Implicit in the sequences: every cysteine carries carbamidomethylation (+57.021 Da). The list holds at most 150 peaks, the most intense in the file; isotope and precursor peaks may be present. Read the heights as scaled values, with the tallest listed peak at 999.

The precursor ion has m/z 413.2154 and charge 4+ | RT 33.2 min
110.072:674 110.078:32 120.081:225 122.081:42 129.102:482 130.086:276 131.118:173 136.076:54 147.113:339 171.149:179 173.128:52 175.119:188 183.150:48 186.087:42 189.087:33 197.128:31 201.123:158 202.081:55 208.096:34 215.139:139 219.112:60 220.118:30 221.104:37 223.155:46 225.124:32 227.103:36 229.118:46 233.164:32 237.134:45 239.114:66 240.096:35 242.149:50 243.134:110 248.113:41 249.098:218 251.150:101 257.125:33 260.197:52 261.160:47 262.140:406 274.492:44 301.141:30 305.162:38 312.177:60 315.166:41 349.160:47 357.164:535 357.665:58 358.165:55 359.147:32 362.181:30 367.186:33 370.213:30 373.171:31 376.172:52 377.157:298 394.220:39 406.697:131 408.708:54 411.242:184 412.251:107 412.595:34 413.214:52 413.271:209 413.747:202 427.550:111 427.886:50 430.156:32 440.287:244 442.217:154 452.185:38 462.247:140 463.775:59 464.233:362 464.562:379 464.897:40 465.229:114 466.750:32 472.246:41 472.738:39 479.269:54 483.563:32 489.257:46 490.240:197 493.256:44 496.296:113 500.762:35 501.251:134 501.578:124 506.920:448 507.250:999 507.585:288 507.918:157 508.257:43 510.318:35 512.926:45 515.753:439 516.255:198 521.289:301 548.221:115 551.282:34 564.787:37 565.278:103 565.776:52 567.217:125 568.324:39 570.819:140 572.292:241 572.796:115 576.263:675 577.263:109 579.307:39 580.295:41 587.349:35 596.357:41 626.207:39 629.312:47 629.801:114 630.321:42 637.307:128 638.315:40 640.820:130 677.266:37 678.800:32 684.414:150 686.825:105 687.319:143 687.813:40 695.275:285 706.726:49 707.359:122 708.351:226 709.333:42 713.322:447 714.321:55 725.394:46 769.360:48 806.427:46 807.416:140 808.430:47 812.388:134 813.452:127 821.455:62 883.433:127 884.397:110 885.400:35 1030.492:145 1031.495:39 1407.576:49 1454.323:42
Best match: LQQHIFAVHGQEDK
How sure: 99%
PTMs: none
Chemical formula: C73H112N22O22
Intensity explained: 38%
Protein match: Zinc finger protein 423 (ZNF423, Q2M1K9)
Protein positions: 1244-1257
Organism: Homo sapiens
Order taken from the database: G10-E12
Interpreted peaks:
576.26 y5
110.07 Imm-H
357.16 y6^2
129.10 y1-H2O
713.32 y6
515.75 y9^2
262.14 y2
147.11 y1
130.09 y1-NH3
572.29 y10^2
120.08 Imm-F
516.26 y9^2 isotope
490.24 b4-NH3
442.22 y8^2
1030.49 y9
812.39 y7
406.70 y7^2
640.82 y11^2
883.43 y8
572.80 y10^2 isotope
427.55 y11^3
577.26 y5 isotope
357.67 y6^2 isotope
714.32 y6 isotope
408.71 parent-H2O^4
413.21 parent^4
242.15 b2
427.89 y11^3 isotope
489.26 b4-H2O
512.93 y13^3
1031.50 y9 isotope
452.19 internal HGQE
430.16 internal GQED
225.12 b2-NH3
373.17 y3-H2O
370.21 b3

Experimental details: Sampled organism(s): Homo sapiens. Digestion protease: trypsin. Fragmentation | HCD.